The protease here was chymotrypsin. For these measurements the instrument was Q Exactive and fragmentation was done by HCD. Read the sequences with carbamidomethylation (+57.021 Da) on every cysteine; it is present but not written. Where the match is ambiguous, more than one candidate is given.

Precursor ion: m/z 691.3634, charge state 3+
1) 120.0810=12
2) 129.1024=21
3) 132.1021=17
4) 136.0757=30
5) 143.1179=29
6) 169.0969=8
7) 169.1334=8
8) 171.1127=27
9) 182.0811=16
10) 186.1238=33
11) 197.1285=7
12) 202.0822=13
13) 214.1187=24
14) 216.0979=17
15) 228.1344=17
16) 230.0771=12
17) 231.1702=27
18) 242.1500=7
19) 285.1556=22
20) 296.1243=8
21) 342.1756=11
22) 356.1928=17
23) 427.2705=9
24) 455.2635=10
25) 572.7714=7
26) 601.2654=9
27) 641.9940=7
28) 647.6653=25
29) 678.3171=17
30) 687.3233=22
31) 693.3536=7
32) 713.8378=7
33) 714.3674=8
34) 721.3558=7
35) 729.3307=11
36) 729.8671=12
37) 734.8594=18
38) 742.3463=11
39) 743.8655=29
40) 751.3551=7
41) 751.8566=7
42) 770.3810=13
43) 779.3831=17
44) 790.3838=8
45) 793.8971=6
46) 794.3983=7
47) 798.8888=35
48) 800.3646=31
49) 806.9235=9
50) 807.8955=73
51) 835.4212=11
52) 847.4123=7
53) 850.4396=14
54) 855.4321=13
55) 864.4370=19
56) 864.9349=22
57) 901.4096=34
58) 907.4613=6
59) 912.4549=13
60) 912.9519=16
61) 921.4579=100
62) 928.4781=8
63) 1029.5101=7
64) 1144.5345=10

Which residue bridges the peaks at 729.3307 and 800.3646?
Here the gap is 71.0339, a match for alanine (A) with its residue mass of 71.0371.

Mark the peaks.
m/z 132.1021: y1 +L
m/z 231.1702: y2 +V
m/z 230.0771: b2 +ND
m/z 601.2654: b5 +SQR
m/z 729.3307: b6 +Q
m/z 800.3646: b7 +A
m/z 901.4096: b8 +T
m/z 1029.5101: b9 +K
m/z 1144.5345: b10 +D
m/z 572.7714: b10(2+)
m/z 687.3233: b13(2+) +AGT
m/z 743.8655: b14(2+) +I
m/z 779.3831: b15(2+) +A
m/z 807.8955: b16(2+) +G
m/z 864.4370: b17(2+) +L
m/z 921.4579: b18(2+) +N
m/z 678.3171: b13-18(2+)
m/z 734.8594: b14-18(2+)
m/z 770.3810: b15-18(2+)
m/z 798.8888: b16-18(2+)
m/z 855.4321: b17-18(2+)
m/z 912.4549: b18-18(2+)
m/z 912.9519: b18-17(2+)
m/z 202.0822: a2
m/z 143.1179: int. GL-28
m/z 171.1127: int. GL
m/z 186.1238: int. NV-28
m/z 214.1187: int. NV
m/z 216.0979: int. SQ
m/z 228.1344: int. LN
m/z 242.1500: int. IAG
m/z 285.1556: int. GLN
m/z 356.1928: int. AGLN
m/z 864.9349: b17(2+) isotope

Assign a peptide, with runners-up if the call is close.
NDSQRQATKDAGTIAGLNVL
Confidence: 99%

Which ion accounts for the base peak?
m/z 921.4579: b18(2+), the first 18 residues (NDSQRQATKDAGTIAGLN), charge 2+.

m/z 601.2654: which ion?
It is b5 at m/z 601.2654: the first 5 residues (NDSQR), charge 1+.

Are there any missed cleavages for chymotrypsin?
Uncut after L17; total 1.

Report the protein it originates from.
Heat shock cognate 71 kDa protein (HSPA8, P11142), residues 151 to 170.